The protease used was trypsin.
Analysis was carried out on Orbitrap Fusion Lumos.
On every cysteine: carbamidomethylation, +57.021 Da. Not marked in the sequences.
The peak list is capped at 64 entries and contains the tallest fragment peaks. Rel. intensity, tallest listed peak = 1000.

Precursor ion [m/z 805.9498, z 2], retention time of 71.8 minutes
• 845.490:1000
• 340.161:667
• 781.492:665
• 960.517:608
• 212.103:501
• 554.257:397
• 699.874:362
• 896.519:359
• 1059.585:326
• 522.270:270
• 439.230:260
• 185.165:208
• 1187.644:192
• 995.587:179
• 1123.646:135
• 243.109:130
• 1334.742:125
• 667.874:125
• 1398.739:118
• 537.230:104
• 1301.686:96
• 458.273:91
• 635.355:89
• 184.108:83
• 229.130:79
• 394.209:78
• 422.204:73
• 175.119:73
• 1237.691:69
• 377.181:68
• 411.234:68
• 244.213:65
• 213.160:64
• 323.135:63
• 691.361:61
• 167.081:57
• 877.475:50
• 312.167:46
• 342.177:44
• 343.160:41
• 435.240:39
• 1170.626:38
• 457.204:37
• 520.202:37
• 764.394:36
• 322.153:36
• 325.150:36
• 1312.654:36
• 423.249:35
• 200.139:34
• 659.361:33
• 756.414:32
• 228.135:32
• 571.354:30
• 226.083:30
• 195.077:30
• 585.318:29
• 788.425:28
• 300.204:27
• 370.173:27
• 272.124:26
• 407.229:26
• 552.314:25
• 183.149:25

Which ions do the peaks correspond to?
845.490: y7, 340.161: PNQ internal, 781.492: y7-CH4SO, 960.517: y8, 212.103: PN internal, 554.257: PNQVD internal, 699.874: y12++, 896.519: y8-CH4SO, 1059.585: y9, 522.270: y4, 439.230: PNQV internal, 185.165: a2, 1187.644: y10, 995.587: y9-CH4SO, 1123.646: y10-CH4SO, 243.109: NQ internal, 1334.742: y12-CH4SO, 667.874: y12-CH4SO++, 1398.739: y12, 1301.686: y11, 458.273: y4-CH4SO, 635.355: y5, 184.108: PN-CO internal, 175.119: y1, 1237.691: y11-CH4SO, 213.160: b2, 691.361: y12-NH3++, 342.177: NQV internal, 343.160: QVD internal, 435.240: y3, 1170.626: y10-NH3, 457.204: NQVD internal, 322.153: y2, 423.249: y7++, 200.139: QV-CO internal, 756.414: y13++, 228.135: QV internal, 571.354: y5-CH4SO, 585.318: y10-H2O++, 407.229: b4-NH3, 552.314: b5

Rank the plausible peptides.
VLPNQVDPLISLM(+15.99)R
ID confidence: very strong